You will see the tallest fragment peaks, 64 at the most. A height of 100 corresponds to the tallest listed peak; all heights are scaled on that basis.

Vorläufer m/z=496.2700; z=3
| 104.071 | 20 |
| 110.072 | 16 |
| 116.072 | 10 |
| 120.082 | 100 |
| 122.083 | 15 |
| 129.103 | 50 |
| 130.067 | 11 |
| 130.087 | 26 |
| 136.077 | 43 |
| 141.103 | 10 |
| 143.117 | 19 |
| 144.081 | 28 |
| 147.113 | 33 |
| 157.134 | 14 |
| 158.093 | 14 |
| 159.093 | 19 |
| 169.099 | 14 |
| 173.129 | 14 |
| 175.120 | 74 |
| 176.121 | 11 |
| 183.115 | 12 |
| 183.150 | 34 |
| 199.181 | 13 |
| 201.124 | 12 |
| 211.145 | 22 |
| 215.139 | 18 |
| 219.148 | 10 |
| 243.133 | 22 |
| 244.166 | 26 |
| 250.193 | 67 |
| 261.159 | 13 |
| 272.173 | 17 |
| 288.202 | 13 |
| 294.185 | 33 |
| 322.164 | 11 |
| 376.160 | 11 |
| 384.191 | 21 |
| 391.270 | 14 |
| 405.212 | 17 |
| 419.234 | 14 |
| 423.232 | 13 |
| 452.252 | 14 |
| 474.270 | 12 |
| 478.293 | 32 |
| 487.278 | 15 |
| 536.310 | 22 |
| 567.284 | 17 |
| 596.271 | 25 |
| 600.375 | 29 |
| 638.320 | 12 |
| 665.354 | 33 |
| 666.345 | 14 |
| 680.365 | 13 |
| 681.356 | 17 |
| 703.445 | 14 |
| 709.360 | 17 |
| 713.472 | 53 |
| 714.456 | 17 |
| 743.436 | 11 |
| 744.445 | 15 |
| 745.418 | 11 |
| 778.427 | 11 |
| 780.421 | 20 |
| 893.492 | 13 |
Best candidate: APNTPDILEIEFK, probability 0.99
Chemical formula: C68H107N15O22
Monoisotopic mass: 1485.7715 Da
Explained intensity: 31%
Backbone bonds with an ion: 9 of 12
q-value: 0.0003
Source protein: Argininosuccinate synthase (ASS1, P00966)
Residues: 216-228
Protein's organism: Homo sapiens
Neutral mass: 1485.788 Da
What each peak is: 120.082 is immonium F, 129.103 is y1-H2O, 130.087 is y1-NH3, 141.103 is a2, 147.113 is y1, 169.099 is b2, 294.185 is y2, 384.191 is b4, 405.212 is y3-H2O, 423.232 is y3, 536.310 is y4, 596.271 is b6, 638.320 is int. PNTPDI, 665.354 is y5, 709.360 is b7, 778.427 is y6

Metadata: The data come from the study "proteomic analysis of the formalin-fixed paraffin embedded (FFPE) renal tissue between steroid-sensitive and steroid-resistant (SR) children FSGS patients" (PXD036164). Source organism: Homo sapiens. Sample conditions: material: kidney biopsy, formalin-fixed paraffin-embedded; clinical group: focal segmental glomerulosclerosis (children). Digestion of the proteins employed trypsin. Instrument = Q Exactive HF; fragmentation = HCD.